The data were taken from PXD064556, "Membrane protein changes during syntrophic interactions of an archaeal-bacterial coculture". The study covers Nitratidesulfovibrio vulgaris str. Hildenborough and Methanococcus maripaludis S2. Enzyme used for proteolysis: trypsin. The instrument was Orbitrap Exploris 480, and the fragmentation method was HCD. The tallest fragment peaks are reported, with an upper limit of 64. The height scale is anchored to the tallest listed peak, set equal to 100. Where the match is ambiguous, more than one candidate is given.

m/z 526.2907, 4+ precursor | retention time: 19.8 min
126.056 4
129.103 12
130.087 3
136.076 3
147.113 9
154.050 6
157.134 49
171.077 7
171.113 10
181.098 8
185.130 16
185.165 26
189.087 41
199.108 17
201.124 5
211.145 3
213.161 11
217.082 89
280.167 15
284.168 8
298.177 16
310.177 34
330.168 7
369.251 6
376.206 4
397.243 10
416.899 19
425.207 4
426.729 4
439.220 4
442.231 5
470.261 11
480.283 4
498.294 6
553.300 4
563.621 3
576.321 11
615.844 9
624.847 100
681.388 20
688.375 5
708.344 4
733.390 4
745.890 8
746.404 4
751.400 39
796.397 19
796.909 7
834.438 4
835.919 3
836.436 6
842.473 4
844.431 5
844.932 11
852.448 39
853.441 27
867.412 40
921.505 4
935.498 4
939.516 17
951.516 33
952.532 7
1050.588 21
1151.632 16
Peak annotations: 129.103 y1-H2O, 130.087 y1-NH3, 147.113 y1, 185.165 a2, 213.161 b2, 284.168 y2, 688.375 y12 2+, 708.344 y6, 745.890 y13 2+, 836.436 y7, 844.431 y15-H2O 2+, 844.932 y15-NH3 2+, 853.441 y15 2+, 935.498 y8
Peptide call: IVAINTDAQQLVKTHADHK
Estimated confidence: 0.90
Chemical formula: C91H152N28O29 | Error: +2.7 ppm | Matched intensity: 15% | Bond coverage: 9 of 18 | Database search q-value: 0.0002 | Protein: Cell division protein FtsZ (ftsZ, Q6LXB6) | Species: Methanococcus maripaludis | Residues whose order the peaks leave open: I1-V2, A3-I4, N5-T6, A8-L11, T14-D17
Probable co-eluting peptide: SEIPTVVTPTKDYK (3+), giving 217.082 b2, 310.177 y2, 330.168 b3, 425.207 y3, 553.300 y4, 751.400 y6, 852.448 y7, 951.516 y8, 1050.588 y9, 1151.632 y10